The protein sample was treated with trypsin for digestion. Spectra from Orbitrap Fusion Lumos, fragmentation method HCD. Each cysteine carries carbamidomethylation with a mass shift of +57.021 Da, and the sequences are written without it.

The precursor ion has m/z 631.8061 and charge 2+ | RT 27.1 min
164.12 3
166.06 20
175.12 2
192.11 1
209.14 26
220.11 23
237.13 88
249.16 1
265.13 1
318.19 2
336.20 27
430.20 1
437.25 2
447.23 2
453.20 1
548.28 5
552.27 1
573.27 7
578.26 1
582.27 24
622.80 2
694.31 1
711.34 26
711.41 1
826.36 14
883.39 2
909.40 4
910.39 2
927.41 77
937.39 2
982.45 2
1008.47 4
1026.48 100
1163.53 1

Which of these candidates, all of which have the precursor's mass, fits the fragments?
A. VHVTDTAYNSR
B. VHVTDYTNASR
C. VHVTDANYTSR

B; VHVTDYTNASR. For the b and y ions, the match counts are 11 for A, 13 for B and 11 for C.

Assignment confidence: confident, 99%
Peak identities: 175.12 y1 | 447.23 y4 | 548.28 y5 | 711.34 y6 | 826.36 y7 | 927.41 y8 | 1026.48 y9 | 1163.53 y10 | 582.27 y10^2 | 237.13 b2 | 336.20 b3 | 437.25 b4 | 552.27 b5 | 430.20 y4-17 | 694.31 y6-17 | 909.40 y8-18 | 910.39 y8-17 | 1008.47 y9-18 | 573.27 y10-18^2 | 318.19 b3-18 | 209.14 a2 | 622.80 precursor-18^2 | 453.20 int HVTD